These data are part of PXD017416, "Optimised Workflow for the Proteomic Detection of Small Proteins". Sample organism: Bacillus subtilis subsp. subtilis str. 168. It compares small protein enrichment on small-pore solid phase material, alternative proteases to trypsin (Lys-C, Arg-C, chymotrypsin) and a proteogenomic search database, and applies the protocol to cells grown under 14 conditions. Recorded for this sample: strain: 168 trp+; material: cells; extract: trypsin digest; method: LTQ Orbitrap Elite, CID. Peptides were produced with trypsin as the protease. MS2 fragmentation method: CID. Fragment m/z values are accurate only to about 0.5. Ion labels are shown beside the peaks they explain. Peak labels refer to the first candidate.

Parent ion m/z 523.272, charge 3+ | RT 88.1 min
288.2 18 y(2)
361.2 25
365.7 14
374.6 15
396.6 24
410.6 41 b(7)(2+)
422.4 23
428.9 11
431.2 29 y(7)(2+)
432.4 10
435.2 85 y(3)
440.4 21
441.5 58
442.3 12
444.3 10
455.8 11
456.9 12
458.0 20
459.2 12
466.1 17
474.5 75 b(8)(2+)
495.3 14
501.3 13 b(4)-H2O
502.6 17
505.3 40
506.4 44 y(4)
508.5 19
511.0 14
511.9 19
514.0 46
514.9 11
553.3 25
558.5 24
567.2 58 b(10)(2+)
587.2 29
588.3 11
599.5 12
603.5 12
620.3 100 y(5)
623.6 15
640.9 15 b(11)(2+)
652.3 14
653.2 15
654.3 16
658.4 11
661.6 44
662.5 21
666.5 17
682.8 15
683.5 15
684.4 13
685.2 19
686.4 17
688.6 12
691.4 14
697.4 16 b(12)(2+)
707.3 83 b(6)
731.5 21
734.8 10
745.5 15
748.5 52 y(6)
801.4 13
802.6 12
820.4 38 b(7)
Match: KQDFGMIQNAFIR (confidence 0.99)
Mods: none
Molecular formula: C70H110N20O19S
Backbone bonds with an ion: 7 of 12
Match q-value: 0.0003
Taxon: Bacillus subtilis
Observed mass: 1566.794 Da
Order not shown by the fragments: K1-M6